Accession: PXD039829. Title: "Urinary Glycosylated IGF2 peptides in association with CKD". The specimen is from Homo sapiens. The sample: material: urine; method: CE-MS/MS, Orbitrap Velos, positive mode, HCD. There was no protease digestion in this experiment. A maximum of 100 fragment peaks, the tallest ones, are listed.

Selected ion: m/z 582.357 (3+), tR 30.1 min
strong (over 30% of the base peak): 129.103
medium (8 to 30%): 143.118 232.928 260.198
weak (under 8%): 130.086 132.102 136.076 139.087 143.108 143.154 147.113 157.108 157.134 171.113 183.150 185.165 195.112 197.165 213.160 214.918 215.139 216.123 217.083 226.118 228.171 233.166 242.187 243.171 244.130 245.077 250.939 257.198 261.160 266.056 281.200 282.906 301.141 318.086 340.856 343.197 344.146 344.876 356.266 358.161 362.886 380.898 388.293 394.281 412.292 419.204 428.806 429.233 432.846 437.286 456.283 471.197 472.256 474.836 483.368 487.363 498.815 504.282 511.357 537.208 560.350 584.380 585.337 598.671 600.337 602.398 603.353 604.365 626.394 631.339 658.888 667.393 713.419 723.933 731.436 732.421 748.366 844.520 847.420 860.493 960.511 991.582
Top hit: GLKLVDKFLEDVKKL - high, 99%
Modified residues: none
Formula: C82H141N19O22
Calculated monoisotopic mass: 1744.0499 Da
Bonds covered: 13 of 14
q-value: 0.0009
From protein: Alpha-1-antitrypsin (SERPINA1, P01009)
Ion assignments:
y(1)+: 132.10
a(2)+: 143.12
b(2)+: 171.11
y(2)-H2O+: 242.19
y(2)-NH3+: 243.17
y(2)+: 260.20
b(3)-H2O+: 281.20
internal VDK: 343.20
internal EDV: 344.15
internal VKK: 356.27
internal LED: 358.16
y(3)+: 388.29
b(4)-H2O+: 394.28
b(4)+: 412.29
internal KLVD: 456.28
a(5)+: 483.37
y(4)+: 487.36
b(9)-H2O++: 498.82
internal DKFL: 504.28
b(5)+: 511.36
y(9)++: 560.35
y(5)-H2O+: 584.38
y(5)+: 602.40
b(6)+: 626.39
y(11)-NH3++: 658.89
y(11)++: 667.39
y(6)-H2O+: 713.42
y(12)++: 723.93
y(6)+: 731.44
y(7)+: 844.52
y(8)+: 991.58